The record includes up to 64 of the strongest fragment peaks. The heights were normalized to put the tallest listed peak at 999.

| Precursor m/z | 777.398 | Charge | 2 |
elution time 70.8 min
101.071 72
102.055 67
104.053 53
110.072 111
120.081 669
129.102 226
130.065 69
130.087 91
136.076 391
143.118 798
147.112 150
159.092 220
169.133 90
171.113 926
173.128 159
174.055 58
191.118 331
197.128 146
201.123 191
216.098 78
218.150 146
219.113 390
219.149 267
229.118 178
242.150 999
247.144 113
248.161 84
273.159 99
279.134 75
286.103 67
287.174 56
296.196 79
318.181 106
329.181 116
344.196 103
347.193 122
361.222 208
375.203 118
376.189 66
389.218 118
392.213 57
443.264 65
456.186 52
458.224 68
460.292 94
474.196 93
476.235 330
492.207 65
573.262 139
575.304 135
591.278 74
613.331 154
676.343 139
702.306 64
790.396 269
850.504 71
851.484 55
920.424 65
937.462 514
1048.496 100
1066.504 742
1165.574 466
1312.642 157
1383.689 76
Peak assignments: y1 +K at 147.112, y2 +A at 218.150, y3 +E at 347.193, y4 +E at 476.235, y5 +V at 575.304, y7 +NT at 790.396, y8 +F at 937.462, y9 +E at 1066.504, y10 +V at 1165.574, y11 +F at 1312.642, y12 +A at 1383.689, b2 +GI at 171.113, b3 +A at 242.150, b4 +F at 389.218, y1-H2O at 129.102, y1-NH3 at 130.087, y2-NH3 at 201.123, y3-H2O at 329.181, y4-H2O at 458.224, y9-H2O at 1048.496, a2 at 143.118, a4 at 361.222, int. AF-CO at 191.118, int. NT at 216.098, int. AF at 219.113, int. FV-CO at 219.149, int. VE at 229.118, int. FV at 247.144, int. AFV at 318.181, int. FVE at 376.189, int. EFNT at 492.207, E immonium at 102.055, F immonium at 120.081
Candidates:
1. GIAFVEFNTVEEAK [0.99]
PTMs: none
Elemental formula: C71H108N16O23
Calculated mass: 1552.7773 Da
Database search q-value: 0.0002
Neutral mass: 1552.781 Da
Order not fixed by the main ion series: G1-I2, N8-T9

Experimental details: The sample originates from Drosophila melanogaster. The protein sample was treated with trypsin for digestion. Fragment spectra were generated by HCD and measured on Q Exactive.